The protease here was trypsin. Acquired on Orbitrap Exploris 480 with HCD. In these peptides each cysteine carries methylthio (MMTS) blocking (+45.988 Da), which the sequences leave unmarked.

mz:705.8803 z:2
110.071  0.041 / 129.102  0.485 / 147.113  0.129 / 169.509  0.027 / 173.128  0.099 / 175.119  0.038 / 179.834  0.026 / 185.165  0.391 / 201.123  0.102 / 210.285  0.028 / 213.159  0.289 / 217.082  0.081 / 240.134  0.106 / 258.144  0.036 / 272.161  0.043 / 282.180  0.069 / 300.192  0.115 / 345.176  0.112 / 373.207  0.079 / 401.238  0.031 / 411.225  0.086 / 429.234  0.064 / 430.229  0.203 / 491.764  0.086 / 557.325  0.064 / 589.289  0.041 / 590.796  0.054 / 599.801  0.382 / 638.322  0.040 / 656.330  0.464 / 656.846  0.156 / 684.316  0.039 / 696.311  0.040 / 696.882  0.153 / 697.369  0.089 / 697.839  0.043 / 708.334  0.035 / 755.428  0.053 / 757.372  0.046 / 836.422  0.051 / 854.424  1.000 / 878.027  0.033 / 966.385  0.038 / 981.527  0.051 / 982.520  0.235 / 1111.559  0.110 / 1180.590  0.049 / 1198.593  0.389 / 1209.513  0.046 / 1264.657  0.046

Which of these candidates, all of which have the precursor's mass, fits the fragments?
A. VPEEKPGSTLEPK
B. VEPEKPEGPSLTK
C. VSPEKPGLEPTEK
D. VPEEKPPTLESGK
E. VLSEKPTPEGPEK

E
Count of matched b and y ions: 3 for A, 2 for B, 2 for C, 2 for D and 17 for E.

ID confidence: very strong, 99%
Peak annotations: 147.113 -> y1, 373.207 -> y3, 430.229 -> y4, 656.330 -> y6, 757.372 -> y7, 854.424 -> y8, 982.520 -> y9, 491.764 -> y9²⁺, 1111.559 -> y10, 1198.593 -> y11, 599.801 -> y11²⁺, 213.159 -> b2, 300.192 -> b3, 429.234 -> b4, 557.325 -> b5, 755.428 -> b7, 981.527 -> b9, 129.102 -> y1-H2O, 258.144 -> y2-H2O, 1180.590 -> y11-H2O, 590.796 -> y11-H2O²⁺, 282.180 -> b3-H2O, 411.225 -> b4-H2O, 185.165 -> a2, 401.238 -> a4, 697.369 -> prec-NH3²⁺, 173.128 -> int(LS-CO), 201.123 -> int(LS), 217.082 -> int(SE), 345.176 -> int(SEK)